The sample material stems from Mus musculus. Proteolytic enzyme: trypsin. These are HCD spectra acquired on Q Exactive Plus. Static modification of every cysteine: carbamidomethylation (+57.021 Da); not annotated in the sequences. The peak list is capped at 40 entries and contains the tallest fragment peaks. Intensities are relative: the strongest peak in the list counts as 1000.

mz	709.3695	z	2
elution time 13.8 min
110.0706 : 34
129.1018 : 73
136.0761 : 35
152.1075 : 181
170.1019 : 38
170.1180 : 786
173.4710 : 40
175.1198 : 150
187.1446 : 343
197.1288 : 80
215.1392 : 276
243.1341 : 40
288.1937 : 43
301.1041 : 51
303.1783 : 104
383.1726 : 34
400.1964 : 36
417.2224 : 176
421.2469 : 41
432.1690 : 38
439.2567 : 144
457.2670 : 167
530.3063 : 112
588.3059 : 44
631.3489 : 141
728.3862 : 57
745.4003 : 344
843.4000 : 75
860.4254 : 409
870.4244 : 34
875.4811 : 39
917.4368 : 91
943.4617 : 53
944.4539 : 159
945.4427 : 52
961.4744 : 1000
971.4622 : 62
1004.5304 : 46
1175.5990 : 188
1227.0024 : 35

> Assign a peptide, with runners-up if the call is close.
ELK(hib)TDNTLNQR [fairly high]

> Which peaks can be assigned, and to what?
175.1198  y1
303.1783  y2
417.2224  y3
530.3063  y4
631.3489  y5
745.4003  y6
860.4254  y7
961.4744  y8
1175.5990  y9
588.3059  y9 2+
243.1341  b2
457.2670  b3
400.1964  y3-NH3
843.4000  y7-NH3
943.4617  y8-H2O
944.4539  y8-NH3
439.2567  b3-H2O
870.4244  b7-H2O
215.1392  a2

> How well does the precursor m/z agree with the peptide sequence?
+2.5 ppm, based on a calculated m/z of 709.3677.